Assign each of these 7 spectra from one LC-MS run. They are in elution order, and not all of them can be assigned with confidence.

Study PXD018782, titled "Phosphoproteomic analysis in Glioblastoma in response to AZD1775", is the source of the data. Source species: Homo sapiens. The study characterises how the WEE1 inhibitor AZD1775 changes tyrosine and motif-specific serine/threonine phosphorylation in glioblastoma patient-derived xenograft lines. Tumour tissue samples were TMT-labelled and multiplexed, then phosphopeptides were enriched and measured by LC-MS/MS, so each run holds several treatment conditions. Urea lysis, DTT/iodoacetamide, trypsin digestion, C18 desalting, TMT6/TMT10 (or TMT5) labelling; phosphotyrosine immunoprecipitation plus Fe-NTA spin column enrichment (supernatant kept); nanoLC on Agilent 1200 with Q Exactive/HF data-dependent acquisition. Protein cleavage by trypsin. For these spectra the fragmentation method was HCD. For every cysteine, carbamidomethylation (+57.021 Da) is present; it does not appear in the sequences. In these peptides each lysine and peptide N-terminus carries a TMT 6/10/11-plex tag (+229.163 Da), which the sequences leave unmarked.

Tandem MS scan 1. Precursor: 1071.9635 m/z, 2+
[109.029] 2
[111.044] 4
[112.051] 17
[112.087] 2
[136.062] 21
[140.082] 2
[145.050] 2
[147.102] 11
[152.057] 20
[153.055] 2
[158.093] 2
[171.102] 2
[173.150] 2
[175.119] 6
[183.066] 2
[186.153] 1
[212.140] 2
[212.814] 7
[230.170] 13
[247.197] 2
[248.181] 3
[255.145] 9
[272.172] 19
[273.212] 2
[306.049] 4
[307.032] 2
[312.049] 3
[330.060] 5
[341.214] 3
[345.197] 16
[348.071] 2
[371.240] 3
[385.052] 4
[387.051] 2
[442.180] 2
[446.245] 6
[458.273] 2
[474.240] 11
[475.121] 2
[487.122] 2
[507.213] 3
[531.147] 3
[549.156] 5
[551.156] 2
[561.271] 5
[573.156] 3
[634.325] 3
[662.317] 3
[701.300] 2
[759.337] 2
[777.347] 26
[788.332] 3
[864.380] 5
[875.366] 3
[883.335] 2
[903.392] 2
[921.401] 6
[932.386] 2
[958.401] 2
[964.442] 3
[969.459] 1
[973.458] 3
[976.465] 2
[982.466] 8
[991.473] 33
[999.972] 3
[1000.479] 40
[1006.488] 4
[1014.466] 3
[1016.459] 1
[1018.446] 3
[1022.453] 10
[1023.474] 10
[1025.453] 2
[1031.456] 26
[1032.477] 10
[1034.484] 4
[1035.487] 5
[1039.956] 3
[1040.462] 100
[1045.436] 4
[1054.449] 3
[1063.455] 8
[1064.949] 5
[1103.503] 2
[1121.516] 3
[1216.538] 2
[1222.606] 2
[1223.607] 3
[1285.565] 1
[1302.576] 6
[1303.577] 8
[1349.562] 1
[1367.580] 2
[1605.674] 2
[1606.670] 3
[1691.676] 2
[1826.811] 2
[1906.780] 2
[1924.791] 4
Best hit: DESTDSGLSM[Oxidation]SSY[Phospho]SVPR
Posterior probability: 0.98
Other candidates: nothing close
Molecular formula: C81[13C]4H137N21[15N]O38PS
Mass error: +4.5 ppm
Explained intensity: 31%
From protein: Transcriptional coactivator YAP1 (YAP1, P46937)
Taxon: Homo sapiens
Residues whose order the peaks leave open: none
Peak annotations: b5 at 777.35, y2 at 272.17, b1 at 345.20, tag ion at 230.17, b2 at 474.24, y2-NH3 at 255.15, y12-CH4SO M+1 at 1303.58, precursor-NH3(2+) at 1063.46, y1 at 175.12, b7 at 921.40, a2 at 446.25, y12-CH4SO at 1302.58, b3 at 561.27, b8 M+1 at 1035.49, b6 at 864.38, y9-CH4SO at 1045.44, b8 at 1034.48, a8 at 1006.49, y7 at 875.37, a4 at 634.33, b9 at 1121.52, y6 at 788.33, y3 at 371.24, y15-CH4SO M+1 at 1606.67, b4 at 662.32, precursor-CH4SO(2+) at 1039.96, immonium R-NH3 at 112.09, y8-CH4SO at 958.40, b9-H2O at 1103.50, y1-NH3 at 158.09, y4 at 458.27, b5-H2O at 759.34, y15-CH4SO at 1605.67, b7-H2O at 903.39, y5 at 701.30

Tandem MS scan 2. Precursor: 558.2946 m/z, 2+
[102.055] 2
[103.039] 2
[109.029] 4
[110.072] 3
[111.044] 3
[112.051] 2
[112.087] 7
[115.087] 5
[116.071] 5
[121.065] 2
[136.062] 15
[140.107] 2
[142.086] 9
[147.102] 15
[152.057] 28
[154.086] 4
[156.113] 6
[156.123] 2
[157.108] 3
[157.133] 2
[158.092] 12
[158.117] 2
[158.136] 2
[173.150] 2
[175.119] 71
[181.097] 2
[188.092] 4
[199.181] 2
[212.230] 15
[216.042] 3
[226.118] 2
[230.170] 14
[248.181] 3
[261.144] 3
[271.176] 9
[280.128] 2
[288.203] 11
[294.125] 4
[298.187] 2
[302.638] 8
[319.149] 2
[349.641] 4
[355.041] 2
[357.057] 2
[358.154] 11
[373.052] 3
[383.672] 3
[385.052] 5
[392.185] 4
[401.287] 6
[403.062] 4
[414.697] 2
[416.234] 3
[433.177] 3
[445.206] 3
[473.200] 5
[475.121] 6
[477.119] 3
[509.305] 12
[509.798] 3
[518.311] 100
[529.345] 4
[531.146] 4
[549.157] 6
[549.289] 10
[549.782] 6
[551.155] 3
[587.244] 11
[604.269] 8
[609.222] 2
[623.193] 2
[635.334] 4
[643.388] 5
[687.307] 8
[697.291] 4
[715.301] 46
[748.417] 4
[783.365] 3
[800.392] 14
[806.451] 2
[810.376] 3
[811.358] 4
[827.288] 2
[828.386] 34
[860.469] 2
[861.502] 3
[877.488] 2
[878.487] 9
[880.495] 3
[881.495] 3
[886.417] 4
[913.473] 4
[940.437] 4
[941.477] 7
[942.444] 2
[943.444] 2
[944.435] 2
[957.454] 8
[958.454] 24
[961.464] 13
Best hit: unknown

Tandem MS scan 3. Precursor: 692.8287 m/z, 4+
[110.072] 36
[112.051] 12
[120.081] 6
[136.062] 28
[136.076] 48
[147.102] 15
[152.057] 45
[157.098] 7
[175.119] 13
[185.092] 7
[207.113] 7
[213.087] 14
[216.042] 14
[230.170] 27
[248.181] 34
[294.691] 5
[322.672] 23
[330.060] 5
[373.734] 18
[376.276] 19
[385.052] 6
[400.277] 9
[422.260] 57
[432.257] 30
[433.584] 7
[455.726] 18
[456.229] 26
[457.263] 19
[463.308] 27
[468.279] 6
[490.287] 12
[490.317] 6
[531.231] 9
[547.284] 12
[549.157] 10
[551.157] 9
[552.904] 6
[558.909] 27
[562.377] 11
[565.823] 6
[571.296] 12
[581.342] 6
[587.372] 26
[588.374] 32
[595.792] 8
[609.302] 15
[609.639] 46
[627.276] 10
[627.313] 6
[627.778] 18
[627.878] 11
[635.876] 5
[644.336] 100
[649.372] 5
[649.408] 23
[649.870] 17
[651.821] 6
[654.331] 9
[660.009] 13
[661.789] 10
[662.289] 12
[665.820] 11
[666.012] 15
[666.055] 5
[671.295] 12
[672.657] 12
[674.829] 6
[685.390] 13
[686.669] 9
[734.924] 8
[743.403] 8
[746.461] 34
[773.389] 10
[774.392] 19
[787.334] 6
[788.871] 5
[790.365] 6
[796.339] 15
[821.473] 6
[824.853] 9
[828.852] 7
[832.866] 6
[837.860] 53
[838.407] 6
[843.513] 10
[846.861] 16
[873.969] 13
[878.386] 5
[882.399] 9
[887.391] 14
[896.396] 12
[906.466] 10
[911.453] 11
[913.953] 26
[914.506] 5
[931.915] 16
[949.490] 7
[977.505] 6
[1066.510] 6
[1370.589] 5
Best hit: THIQDNHDGTY[Phospho]TVAYVPDVTGR
Posterior probability: 0.99
Other candidates: nothing close
Molecular formula: C114[13C]4H180N32[15N]O42P
Mass error: +1.8 ppm
Explained intensity: 33%
From protein: Filamin-A (FLNA, P21333)
Taxon: Homo sapiens
Residues whose order the peaks leave open: T1-H2, I3-D8, G9-T10, V19-G21
Peak annotations: y6 at 644.34, b12-H2O(2+) at 837.86, immonium Y at 136.08, immonium H at 110.07, y4 at 432.26, tag ion at 230.17, y6(2+) at 322.67, b12(2+) at 846.86, b14(2+) at 931.92, b11(2+) at 796.34, b13-H2O(2+) at 887.39, immonium Y(ph) at 216.04, y1 at 175.12, y5 at 547.28, b13(2+) at 896.40, b10-H2O(2+) at 665.82, y8 at 906.47, b11(3+) at 531.23, y7 at 743.40, b8(2+) at 595.79, y9 at 977.51, b2 at 468.28, y6-NH3 at 627.31, b11-H2O(2+) at 787.33, b10(2+) at 674.83

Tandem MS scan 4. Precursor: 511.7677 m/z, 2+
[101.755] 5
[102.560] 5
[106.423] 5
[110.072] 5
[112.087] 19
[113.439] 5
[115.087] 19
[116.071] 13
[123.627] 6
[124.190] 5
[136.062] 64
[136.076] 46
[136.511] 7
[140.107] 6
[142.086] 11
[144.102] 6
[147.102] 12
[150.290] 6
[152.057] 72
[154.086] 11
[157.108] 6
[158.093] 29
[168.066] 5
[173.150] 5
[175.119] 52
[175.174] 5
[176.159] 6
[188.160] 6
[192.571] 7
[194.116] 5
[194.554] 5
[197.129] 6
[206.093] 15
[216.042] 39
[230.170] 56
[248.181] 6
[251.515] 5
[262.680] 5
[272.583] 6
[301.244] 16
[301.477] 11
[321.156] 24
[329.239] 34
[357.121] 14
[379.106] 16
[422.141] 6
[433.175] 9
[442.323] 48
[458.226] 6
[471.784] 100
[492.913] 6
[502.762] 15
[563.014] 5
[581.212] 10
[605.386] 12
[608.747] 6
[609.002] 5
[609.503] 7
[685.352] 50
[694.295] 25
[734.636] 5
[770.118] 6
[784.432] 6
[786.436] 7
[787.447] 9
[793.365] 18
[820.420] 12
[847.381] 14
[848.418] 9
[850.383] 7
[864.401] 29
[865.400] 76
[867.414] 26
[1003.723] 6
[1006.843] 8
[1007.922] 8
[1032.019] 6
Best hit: not identified

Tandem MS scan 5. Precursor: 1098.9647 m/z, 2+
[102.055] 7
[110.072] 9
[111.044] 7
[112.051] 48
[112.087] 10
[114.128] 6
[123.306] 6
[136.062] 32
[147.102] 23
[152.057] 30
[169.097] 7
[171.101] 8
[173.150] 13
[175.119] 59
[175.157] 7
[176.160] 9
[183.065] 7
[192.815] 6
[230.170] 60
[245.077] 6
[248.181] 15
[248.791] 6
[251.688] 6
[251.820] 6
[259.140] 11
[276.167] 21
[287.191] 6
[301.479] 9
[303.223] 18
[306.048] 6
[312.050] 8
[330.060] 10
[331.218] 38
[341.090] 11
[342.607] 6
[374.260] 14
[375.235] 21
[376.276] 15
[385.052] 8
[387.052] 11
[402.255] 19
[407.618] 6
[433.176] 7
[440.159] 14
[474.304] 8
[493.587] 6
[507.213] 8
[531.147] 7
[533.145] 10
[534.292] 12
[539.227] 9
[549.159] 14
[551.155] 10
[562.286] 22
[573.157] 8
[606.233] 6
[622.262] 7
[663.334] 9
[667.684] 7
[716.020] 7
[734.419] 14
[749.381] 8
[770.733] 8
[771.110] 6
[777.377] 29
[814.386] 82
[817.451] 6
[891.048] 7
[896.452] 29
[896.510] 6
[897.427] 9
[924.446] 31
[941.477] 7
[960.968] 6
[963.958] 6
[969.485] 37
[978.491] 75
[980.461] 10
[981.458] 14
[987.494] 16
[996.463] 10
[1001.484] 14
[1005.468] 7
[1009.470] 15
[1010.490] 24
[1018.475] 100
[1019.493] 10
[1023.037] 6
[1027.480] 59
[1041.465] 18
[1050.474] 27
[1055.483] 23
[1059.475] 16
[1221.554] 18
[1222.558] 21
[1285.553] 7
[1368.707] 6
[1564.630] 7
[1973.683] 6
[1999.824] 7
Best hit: TACTNFMM[Oxidation]T[Phospho]PY[Phospho]VVTR
Posterior probability: 0.95
Other candidates: TACTNFM[Oxidation]MT[Phospho]PY[Phospho]VVTR (0.05)
Positional isomers that this scan does not fully resolve.
Molecular formula: C85[13C]4H144N21[15N]O32P2S3
Mass error: +4.1 ppm
Explained intensity: 35%
From protein: Mitogen-activated protein kinase 9 (MAPK9, P45984)
Taxon: Homo sapiens
Residues whose order the peaks leave open: M8-T9, P10-Y11
Peak annotations for the leading candidate: y6 at 814.39, tag ion at 230.17, y1 at 175.12, b1 at 331.22, b6 at 924.45, a6 at 896.45, b5 at 777.38, b7 at 1055.48, b3 at 562.29, y3 at 375.24, y2 at 276.17, b2 at 402.26, a1 at 303.22, int(PY[Phospho]V) at 440.16, a2 at 374.26, a3 at 534.29, y2-NH3 at 259.14, immonium R-NH3 at 112.09, b4 at 663.33, int(PY[Phospho]VV) at 539.23, y7-H3PO4 at 897.43, a5 at 749.38, y4 at 474.30, b9-H3PO4 at 1285.55

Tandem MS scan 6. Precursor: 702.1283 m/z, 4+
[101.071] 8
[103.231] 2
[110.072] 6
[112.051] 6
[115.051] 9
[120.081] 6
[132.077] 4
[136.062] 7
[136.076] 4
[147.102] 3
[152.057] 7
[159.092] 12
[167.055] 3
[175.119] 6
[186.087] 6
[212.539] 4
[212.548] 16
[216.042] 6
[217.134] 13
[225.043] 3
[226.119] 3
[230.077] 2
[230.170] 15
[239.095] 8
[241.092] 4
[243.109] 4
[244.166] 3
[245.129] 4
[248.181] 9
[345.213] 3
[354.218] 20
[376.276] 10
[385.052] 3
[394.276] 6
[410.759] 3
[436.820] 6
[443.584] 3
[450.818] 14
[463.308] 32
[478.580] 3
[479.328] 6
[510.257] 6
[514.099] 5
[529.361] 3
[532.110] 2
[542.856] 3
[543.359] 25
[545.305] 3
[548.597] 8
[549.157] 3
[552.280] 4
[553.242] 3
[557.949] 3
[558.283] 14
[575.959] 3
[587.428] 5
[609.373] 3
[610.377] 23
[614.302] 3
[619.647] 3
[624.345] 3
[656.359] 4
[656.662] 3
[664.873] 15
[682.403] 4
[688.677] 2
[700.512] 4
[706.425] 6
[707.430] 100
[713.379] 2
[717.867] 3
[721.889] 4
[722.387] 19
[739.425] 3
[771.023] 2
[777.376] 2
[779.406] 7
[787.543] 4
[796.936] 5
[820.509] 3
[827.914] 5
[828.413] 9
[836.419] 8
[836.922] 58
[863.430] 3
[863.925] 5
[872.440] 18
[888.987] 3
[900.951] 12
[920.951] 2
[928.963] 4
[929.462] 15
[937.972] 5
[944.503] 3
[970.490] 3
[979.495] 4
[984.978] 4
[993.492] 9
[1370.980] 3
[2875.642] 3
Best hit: KLSLGQY[Phospho]DNDAGGQLPFSK
Posterior probability: 0.99
Other candidates: nothing close
Molecular formula: C114[13C]12H201N27[15N]3O39P
Mass error: +4.4 ppm
Explained intensity: 67%
From protein: Tensin-3 (TNS3, Q68CZ2)
Taxon: Homo sapiens
Residues whose order the peaks leave open: none
Peak annotations: y4 at 707.43, b10(2+) at 836.92, y2 at 463.31, b6(2+) at 543.36, y3 at 610.38, y4(2+) at 354.22, b8(2+) at 722.39, b11(2+) at 872.44, b13(2+) at 929.46, b7(2+) at 664.87, tag ion at 230.17, b4(2+) at 450.82, int(PF-CO) at 217.13, b12(2+) at 900.95, y1 at 376.28, b14(2+) at 993.49, int(GG) at 115.05, b10-NH3(2+) at 828.41, immonium Q at 101.07, b9(2+) at 779.41, immonium Y(ph) at 216.04, b3(2+) at 394.28, int(GQ) at 186.09, immonium F at 120.08, b5(2+) at 479.33, b1 at 587.43, b11-NH3(2+) at 863.93, b10-H2O(2+) at 827.91, int(PF) at 245.13, int(GGQ) at 243.11, b3 at 787.54, immonium Y at 136.08, b7-NH3(2+) at 656.36, b14-NH3(2+) at 984.98, b2 at 700.51, y5 at 820.51, b11-H2O(2+) at 863.43, y5(2+) at 410.76, y4-H2O(2+) at 345.21, b8-H2O(2+) at 713.38, int(DN) at 230.08, b13-NH3(2+) at 920.95

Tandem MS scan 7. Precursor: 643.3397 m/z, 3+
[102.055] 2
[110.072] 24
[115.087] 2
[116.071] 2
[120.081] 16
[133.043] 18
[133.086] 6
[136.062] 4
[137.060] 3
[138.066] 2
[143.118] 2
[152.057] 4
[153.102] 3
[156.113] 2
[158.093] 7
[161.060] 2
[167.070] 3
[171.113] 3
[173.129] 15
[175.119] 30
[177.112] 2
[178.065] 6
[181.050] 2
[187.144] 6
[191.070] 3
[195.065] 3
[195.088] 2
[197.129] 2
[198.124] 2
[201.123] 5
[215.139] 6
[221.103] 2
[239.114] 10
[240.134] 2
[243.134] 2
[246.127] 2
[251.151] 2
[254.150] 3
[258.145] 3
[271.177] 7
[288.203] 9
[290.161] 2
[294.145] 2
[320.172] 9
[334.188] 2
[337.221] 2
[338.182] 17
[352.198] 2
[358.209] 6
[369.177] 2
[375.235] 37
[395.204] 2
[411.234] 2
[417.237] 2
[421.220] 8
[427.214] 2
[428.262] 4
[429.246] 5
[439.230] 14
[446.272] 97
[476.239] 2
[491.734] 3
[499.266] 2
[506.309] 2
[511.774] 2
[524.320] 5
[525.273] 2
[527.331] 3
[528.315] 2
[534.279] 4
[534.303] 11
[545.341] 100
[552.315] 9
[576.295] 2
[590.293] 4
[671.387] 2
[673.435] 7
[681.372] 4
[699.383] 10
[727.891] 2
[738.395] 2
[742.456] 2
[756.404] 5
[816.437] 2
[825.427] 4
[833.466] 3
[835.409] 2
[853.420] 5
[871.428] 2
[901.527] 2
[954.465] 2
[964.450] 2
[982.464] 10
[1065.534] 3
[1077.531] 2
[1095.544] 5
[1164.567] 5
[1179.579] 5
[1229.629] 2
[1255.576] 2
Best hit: unknown